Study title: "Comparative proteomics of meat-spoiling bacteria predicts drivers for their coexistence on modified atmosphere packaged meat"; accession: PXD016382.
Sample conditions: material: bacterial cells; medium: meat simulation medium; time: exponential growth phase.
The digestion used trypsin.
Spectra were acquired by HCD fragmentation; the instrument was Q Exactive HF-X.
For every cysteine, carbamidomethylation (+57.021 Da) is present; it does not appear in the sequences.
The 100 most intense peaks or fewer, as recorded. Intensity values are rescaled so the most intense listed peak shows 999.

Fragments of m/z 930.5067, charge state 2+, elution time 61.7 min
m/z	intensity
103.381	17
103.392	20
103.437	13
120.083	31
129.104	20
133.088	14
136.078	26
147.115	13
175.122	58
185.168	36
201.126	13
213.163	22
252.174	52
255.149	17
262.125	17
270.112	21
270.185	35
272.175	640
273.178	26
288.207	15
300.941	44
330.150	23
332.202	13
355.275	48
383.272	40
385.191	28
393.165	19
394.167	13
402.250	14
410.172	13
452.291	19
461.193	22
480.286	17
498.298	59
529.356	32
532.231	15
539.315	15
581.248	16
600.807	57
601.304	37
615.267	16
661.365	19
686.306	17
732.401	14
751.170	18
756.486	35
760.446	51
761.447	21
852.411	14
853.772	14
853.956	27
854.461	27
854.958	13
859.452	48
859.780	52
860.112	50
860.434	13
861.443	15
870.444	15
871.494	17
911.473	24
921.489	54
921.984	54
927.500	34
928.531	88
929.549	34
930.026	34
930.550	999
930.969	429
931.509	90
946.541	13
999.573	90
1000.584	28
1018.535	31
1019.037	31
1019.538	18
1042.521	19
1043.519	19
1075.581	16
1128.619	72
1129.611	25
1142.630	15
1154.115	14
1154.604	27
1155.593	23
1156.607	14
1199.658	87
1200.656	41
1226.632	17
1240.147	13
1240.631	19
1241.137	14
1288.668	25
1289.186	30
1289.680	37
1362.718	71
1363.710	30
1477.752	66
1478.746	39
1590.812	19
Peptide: K(fo)LLDYAEAGDNIGALLR, 0.80; or other, 0.20
Observed mass: 1858.999 Da
Fragment ions: 129.104 (a1); 136.078 (immonium Y); 175.122 (y1); 252.174 (b2-H2O); 270.185 (b2); 288.207 (y2); 355.275 (a3); 383.272 (b3); 480.286 (b4-H2O); 498.298 (b4); 529.356 (y5); 661.365 (b5); 732.401 (b6); 756.486 (y7); 861.443 (b7); 921.489 (precursor-H2O²⁺); 921.984 (precursor-H2O²⁺ M+1); 928.531 (y9); 999.573 (y10); 1000.584 (y10 M+1); 1128.619 (y11); 1199.658 (y12); 1200.656 (y12 M+1); 1362.718 (y13); 1363.710 (y13 M+1); 1477.752 (y14); 1478.746 (y14 M+1); 1590.812 (y15)